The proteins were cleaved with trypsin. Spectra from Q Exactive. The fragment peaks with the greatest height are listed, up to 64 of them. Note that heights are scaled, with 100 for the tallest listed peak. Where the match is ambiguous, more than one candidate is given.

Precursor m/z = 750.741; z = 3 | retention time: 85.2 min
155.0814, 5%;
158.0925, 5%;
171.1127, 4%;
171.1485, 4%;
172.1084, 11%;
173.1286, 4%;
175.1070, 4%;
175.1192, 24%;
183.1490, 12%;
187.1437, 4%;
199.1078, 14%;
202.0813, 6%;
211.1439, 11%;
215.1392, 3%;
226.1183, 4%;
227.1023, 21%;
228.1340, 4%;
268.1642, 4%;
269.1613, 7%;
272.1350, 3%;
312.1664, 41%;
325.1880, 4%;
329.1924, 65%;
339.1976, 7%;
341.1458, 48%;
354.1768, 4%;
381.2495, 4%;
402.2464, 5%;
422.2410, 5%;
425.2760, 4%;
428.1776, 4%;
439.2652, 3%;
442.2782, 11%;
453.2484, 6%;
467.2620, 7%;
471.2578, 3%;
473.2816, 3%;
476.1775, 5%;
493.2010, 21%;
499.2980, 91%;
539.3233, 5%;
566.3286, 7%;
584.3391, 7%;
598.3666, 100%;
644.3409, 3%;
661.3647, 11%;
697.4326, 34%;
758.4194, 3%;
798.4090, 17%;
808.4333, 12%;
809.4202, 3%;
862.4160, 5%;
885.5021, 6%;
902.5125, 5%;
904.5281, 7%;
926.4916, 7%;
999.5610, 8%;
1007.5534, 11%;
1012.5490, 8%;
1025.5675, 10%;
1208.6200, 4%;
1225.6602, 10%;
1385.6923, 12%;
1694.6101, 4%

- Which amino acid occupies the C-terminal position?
  It is arginine (R).

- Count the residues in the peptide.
  The peptide has 23 residues.

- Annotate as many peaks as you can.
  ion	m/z
internal PG	155.0814
y1-NH3	158.0925
b2	171.1127
y1	175.1192
internal IP-CO	183.1490
internal PE-CO	199.1078
internal NS	202.0813
internal IP	211.1439
internal PE	227.1023
internal LN	228.1340
internal GIP	268.1642
y3-NH3	312.1664
internal GIPG	325.1880
y3	329.1924
internal PEN	341.1458
internal PENS	428.1776
y4	442.2782
b6-H2O	467.2620
y5	499.2980
b7-H2O	566.3286
b7	584.3391
y6	598.3666
b8	697.4326
y9	885.5021
b10	926.4916
y10	999.5610
b11-H2O	1007.5534
b11	1025.5675
y12-NH3	1208.6200
y12	1225.6602

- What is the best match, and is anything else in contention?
  1. IGAGSVVLNDVPENSTVVGIPGR [99%]
Likely interfering peptide: VGGQQGEGIESTGEIFSTALNR (3+), giving y3 402.2464, y4 473.2816, y6 661.3647, y7 808.4333